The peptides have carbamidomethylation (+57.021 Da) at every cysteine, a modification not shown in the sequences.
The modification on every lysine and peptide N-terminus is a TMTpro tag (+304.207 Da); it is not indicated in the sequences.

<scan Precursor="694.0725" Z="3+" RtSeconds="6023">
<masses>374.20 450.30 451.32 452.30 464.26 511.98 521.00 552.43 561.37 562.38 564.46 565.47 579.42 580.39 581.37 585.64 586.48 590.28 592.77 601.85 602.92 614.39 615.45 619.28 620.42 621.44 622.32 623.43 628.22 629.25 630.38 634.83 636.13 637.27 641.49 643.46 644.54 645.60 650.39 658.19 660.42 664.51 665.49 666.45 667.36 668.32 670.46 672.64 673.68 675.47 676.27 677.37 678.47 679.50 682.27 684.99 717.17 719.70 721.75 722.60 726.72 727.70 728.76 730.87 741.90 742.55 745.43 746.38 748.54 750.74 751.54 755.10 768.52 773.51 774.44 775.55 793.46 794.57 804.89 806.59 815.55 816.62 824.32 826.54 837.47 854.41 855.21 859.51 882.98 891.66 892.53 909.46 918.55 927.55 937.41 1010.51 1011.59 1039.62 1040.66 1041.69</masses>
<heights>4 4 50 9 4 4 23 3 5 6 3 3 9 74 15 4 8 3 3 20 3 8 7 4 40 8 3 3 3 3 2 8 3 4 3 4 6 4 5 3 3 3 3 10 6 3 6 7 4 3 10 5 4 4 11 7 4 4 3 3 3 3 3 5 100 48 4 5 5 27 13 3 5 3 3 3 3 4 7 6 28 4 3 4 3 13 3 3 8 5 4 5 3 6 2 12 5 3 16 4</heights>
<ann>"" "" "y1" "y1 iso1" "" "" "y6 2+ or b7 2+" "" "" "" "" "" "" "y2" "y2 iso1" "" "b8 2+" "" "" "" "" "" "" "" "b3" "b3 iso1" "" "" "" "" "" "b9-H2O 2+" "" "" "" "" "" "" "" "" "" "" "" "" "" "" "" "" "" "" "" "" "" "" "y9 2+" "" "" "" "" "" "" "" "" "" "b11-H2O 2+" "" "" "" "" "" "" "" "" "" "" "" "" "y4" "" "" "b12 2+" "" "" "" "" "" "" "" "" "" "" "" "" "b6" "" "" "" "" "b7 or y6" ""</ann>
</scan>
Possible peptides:
1. MAIPPLIMDTLEK (prob. 0.99)
Error: -0.6 ppm; Taxon: Homo sapiens; Measured neutral mass: 2079.196 Da; Termini: one end was not made by the enzyme

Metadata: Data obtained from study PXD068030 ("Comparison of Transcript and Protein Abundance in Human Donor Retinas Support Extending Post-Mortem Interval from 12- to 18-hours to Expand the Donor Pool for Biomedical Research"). The biological material was derived from Homo sapiens. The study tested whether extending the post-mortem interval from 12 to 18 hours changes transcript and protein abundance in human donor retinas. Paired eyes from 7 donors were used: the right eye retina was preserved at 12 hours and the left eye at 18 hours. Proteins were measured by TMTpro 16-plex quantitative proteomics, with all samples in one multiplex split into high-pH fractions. Experimental condition: material: retina (macular punch inferior to fovea); mixed in multiplex: post-mortem interval 12 h and 18 h, 7 donors; fraction: high pH fraction 33% acetonitrile. Digestion protease: trypsin. The peptide ions were fragmented by CID; the mass spectrometer was Orbitrap Eclipse. Low-resolution MS/MS; allow 0.5 m/z on fragment masses.